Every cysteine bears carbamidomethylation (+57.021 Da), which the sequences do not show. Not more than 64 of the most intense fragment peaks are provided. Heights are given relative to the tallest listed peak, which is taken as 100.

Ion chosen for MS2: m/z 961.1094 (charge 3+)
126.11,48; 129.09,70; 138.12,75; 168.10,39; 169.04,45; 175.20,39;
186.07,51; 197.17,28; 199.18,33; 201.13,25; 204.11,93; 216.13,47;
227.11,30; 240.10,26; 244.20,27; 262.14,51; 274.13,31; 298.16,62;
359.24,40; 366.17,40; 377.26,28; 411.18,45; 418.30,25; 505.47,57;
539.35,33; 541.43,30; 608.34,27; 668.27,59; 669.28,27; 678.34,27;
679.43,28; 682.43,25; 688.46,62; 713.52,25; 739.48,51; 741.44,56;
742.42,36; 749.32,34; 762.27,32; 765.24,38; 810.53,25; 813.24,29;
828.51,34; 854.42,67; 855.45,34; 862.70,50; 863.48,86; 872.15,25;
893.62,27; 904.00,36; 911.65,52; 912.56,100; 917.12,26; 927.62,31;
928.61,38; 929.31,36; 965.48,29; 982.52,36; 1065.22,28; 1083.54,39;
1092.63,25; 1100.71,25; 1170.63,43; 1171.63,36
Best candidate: TTSKPLISVT(ph)AQSSTESTQDAYQDSR (0.60); TTSKPLISVTAQS(ph)STESTQDAYQDSR (0.15); TTSKPLISVTAQSS(ph)TESTQDAYQDSR (0.15); TTSKPLISVTAQSST(ph)ESTQDAYQDSR (0.05)
Protein: Disks large-associated protein 2 (DLGAP2, Q9P1A6)
Location: 620-645
Organism: Homo sapiens
Observed mass: 2880.306 Da
Fragment assignments, taking the likeliest candidate:
126.11,48 none; 129.09,70 none; 138.12,75 none; 168.10,39 none; 169.04,45 none; 175.20,39 y1+;
186.07,51 none; 197.17,28 none; 199.18,33 none; 201.13,25 none; 204.11,93 none; 216.13,47 none;
227.11,30 none; 240.10,26 none; 244.20,27 y2-H2O+; 262.14,51 y2+; 274.13,31 none; 298.16,62 none;
359.24,40 none; 366.17,40 none; 377.26,28 y3+; 411.18,45 none; 418.30,25 b4+; 505.47,57 y4+;
539.35,33 none; 541.43,30 b11-H3PO4++; 608.34,27 none; 668.27,59 y5+; 669.28,27 y5+ isotope; 678.34,27 none;
679.43,28 none; 682.43,25 none; 688.46,62 none; 713.52,25 a7+; 739.48,51 y6+; 741.44,56 b7+ or b14++;
742.42,36 none; 749.32,34 none; 762.27,32 none; 765.24,38 none; 810.53,25 b8-H2O+; 813.24,29 none;
828.51,34 b8+; 854.42,67 y7+; 855.45,34 y7+ isotope; 862.70,50 none; 863.48,86 none; 872.15,25 none;
893.62,27 none; 904.00,36 none; 911.65,52 none; 912.56,100 none; 917.12,26 none; 927.62,31 b9+;
928.61,38 parent-H3PO4+++; 929.31,36 none; 965.48,29 y8-NH3+ or b19-H3PO4++; 982.52,36 y8+; 1065.22,28 none; 1083.54,39 y9+;
1092.63,25 none; 1100.71,25 none; 1170.63,43 y10+; 1171.63,36 y10+ isotope

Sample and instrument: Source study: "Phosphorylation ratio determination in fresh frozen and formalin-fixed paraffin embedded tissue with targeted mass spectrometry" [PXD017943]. Taxonomy: Homo sapiens. Sample details: material: fresh frozen brain tissue; clinical group: normal brain. MS used: Orbitrap Fusion Lumos. Fragment masses are of low resolution, good to about 0.5 m/z.